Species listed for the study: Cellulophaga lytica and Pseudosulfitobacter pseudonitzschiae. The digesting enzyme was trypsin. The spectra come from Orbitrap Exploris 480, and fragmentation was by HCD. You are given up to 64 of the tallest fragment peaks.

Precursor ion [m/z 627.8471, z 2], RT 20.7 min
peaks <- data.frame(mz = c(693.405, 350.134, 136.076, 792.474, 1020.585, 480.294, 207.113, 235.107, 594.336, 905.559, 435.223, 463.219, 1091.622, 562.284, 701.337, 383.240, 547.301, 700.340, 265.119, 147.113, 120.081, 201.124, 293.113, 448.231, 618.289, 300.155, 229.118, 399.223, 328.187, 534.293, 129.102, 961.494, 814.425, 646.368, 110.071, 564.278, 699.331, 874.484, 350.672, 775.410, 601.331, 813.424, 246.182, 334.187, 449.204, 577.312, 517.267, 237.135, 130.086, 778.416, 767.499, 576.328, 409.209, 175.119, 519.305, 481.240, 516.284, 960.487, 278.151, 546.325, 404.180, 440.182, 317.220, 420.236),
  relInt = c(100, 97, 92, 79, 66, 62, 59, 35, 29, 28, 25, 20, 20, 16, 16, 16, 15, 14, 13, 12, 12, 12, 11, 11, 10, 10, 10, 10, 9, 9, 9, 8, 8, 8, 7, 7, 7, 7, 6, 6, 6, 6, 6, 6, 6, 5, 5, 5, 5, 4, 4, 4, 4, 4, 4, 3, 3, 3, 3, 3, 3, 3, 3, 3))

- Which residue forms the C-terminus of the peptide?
  K, that is, lysine.

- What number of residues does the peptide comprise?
  Length: 11 residues.

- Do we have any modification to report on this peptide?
  None.

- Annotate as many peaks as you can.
  110.071 H immonium, 129.102 y1-H2O, 130.086 y1-NH3, 136.076 Y immonium, 147.113 y1, 201.124 DL-CO internal, 207.113 a2, 229.118 DL internal, 235.107 b2, 237.135 HV internal, 246.182 y2, 300.155 ADL internal, 328.187 DLV internal, 334.187 PHV internal, 350.134 b3, 383.240 y3, 399.223 ADLV internal, 435.223 a4, 448.231 VNPH internal, 463.219 b4, 480.294 y4, 534.293 a5, 562.284 b5, 577.312 y5-NH3, 594.336 y5, 693.405 y6, 792.474 y7, 905.559 y8, 1020.585 y9, 1091.622 y10

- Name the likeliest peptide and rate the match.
  YADLVVNPHVK (very high)

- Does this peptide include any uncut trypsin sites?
  None present.

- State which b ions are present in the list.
  b2, b3, b4 and b5.

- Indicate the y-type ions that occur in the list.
  y1, y2, y3, y4, y5, y6, y7, y8, y9 and y10.

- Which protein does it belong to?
  Lysine--tRNA ligase (lysS, F0RBA9, Cellulophaga lytica), residues 165 to 175.